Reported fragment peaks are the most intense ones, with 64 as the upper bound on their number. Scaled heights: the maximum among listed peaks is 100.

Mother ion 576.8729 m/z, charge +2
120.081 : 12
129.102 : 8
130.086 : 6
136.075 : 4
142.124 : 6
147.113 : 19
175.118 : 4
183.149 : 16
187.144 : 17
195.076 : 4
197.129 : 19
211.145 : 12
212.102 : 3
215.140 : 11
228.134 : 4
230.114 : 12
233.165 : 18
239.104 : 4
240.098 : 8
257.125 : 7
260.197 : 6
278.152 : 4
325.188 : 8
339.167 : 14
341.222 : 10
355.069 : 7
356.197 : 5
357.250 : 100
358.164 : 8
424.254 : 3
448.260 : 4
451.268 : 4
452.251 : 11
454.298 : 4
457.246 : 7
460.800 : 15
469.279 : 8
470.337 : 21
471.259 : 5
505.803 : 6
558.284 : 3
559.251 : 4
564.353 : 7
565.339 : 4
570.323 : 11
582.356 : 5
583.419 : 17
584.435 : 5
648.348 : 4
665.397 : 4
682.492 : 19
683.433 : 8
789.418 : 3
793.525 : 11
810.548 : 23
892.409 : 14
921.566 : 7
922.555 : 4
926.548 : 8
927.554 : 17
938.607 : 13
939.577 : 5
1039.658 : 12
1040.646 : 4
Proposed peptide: ITQQVLIPIK
P(correct): 99%
Next best: none found
PTMs: none
Theoretical neutral mass: 1151.7278 Da
Mass error: +3.0 ppm
Bond coverage: 9 of 9
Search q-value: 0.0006
Measured neutral mass: 1151.731 Da
Residues the ladder does not order: none
Ion assignments: 129.102 is y1-H2O | 130.086 is y1-NH3 | 147.113 is y1 | 183.149 is IP-CO internal | 187.144 is a2 | 197.129 is b2-H2O | 211.145 is IP internal | 212.102 is TQ-H2O internal | 215.140 is b2 | 228.134 is QV internal | 230.114 is TQ internal | 257.125 is QQ internal | 260.197 is y2 | 325.188 is b3-H2O | 341.222 is QVL internal | 356.197 is QQV internal | 357.250 is y3 | 469.279 is QQVL internal | 470.337 is y4 | 471.259 is b4 | 570.323 is b5 | 583.419 is y5 | 665.397 is b6-H2O | 682.492 is y6 | 793.525 is y7-NH3 | 810.548 is y7 | 938.607 is y8 | 1039.658 is y9

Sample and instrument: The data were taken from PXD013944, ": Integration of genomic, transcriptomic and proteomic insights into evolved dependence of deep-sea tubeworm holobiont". The digest was prepared with trypsin. The measurements were made on LTQ Orbitrap.